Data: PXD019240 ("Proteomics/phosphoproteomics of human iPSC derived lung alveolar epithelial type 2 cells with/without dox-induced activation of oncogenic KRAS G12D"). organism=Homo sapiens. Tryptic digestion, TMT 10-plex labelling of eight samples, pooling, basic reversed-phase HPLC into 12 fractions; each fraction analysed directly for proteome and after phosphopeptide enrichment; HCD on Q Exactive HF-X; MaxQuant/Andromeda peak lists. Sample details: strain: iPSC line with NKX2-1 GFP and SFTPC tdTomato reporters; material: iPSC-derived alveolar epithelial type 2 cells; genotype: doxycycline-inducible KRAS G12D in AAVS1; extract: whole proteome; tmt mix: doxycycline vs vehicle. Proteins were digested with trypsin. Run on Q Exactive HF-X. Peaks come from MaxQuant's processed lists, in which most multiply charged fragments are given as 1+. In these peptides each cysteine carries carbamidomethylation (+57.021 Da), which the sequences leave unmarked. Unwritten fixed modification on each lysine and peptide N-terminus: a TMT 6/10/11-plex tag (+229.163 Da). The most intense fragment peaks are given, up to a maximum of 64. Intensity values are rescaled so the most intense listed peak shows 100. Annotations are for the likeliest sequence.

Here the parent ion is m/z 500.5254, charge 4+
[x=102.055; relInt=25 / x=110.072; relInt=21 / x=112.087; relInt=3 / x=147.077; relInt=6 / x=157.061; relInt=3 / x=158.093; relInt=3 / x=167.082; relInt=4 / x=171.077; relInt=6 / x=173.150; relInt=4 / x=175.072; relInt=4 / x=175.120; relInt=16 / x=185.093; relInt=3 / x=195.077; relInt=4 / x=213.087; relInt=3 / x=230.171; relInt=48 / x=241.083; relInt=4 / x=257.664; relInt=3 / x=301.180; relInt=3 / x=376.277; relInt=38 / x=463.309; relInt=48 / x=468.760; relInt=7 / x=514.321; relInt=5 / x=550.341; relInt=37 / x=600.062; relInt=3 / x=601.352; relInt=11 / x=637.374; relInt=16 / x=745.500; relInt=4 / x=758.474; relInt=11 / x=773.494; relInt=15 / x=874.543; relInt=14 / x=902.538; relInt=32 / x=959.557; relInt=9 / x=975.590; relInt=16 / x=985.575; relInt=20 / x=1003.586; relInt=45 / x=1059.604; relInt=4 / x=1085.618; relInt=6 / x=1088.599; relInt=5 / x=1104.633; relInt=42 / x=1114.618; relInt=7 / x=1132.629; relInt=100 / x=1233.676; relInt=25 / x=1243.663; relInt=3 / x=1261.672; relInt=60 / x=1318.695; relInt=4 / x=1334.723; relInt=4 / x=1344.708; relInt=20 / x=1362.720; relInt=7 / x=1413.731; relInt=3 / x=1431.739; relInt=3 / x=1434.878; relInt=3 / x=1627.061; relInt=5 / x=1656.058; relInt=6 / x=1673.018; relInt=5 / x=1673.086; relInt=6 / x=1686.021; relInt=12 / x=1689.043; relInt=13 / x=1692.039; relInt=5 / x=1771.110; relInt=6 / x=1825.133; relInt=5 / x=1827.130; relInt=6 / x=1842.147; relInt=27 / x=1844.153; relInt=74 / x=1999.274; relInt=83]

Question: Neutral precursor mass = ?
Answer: 1998.072 Da; that is (m/z − 1.00728) times 4.

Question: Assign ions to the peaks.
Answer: 376.277 y1; 463.309 y2; 550.341 y3; 637.374 y4; 773.494 b3; 902.538 b4; 1003.586 b5; 1132.629 b6; 1261.672 b7; 1362.720 b8; 985.575 b5-H2O; 1114.618 b6-H2O; 1243.663 b7-H2O; 1344.708 b8-H2O; 1431.739 b9-H2O; 745.500 a3; 874.543 a4; 975.590 a5; 1104.633 a6; 1233.676 a7; 1334.723 a8; 147.077 int SS-CO; 157.061 int SS-H2O; 175.072 int SS; 102.055 imm(E); 230.171 tag ion

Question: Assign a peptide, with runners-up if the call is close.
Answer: KGEETEETSSSK (0.99)

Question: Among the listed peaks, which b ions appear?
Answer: b3, b4, b5, b6, b7 and b8.

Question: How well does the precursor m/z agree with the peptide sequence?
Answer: Theoretical m/z 500.5254; mass error 0.0 ppm.

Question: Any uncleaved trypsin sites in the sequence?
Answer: Number missed: 1, directly after K1.